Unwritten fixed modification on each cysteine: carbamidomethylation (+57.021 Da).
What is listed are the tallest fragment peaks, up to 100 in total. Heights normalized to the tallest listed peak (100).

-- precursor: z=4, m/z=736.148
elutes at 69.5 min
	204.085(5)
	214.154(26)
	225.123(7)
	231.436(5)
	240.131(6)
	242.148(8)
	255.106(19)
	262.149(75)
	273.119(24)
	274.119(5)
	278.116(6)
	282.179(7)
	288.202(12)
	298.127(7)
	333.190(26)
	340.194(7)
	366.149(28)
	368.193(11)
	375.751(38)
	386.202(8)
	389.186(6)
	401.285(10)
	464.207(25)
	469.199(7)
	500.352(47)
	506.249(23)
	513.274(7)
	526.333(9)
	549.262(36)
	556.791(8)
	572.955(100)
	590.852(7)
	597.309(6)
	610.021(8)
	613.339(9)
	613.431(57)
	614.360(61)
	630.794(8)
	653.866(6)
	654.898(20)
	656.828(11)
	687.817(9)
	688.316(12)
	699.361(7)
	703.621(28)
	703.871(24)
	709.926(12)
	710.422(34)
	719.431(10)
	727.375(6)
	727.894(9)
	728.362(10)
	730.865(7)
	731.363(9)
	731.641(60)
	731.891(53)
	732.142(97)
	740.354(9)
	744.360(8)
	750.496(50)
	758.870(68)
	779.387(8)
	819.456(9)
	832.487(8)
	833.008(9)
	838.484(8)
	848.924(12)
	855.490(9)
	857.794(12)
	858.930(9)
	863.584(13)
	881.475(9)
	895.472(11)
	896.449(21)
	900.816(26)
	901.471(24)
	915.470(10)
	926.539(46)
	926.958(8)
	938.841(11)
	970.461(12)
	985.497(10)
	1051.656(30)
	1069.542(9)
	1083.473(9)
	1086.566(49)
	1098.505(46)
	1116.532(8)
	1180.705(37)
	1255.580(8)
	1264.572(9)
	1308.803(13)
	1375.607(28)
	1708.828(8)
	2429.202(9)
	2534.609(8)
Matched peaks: 288.202 = y2 | 401.285 = y3 | 500.352 = y4 | 613.431 = y5 | 750.496 = y6 | 375.751 = y6^2 | 863.584 = y7 | 1051.656 = y9 | 526.333 = y9^2 | 1180.705 = y10 | 590.852 = y10^2 | 1308.803 = y11 | 654.898 = y11^2 | 832.487 = y14^2 | 819.456 = y21^3 | 857.794 = y22^3 | 900.816 = y23^3 | 242.148 = b2 | 731.363 = b19^3 | 709.926 = y12-H2O^2 | 710.422 = y12-NH3^2 | 225.123 = b2-NH3 | 896.449 = b8-NH3 | 1098.505 = b10-NH3 | 549.262 = b10-H2O^2 | 630.794 = b11-H2O^2 | 1375.607 = b12-NH3 | 687.817 = b12-H2O^2 | 688.316 = b12-NH3^2 | 744.360 = b13-H2O^2 | 214.154 = a2 | 731.641 = prec-H2O^4 | 731.891 = prec-NH3^4 | 368.193 = internal QKE-H2O | 386.202 = internal QKE | 732.142 = prec-NH3^4 iso1
Hits:
* QLEDGRTLSDYNIQKESTLHLVLRL (0.99)
Modified residues: none
Elemental formula: C128H213N37O42
Calculated monoisotopic mass: 2940.5669 Da
Intensity explained: 47%
Bonds covered: 13 of 24
Neutral mass: 2940.563 Da
Order not shown by the fragments: Q1-L2, G5-Y11, N12-Q14, S17-T18, R24-L25

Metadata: Biological source: Homo sapiens. Method used for fragmentation: HCD.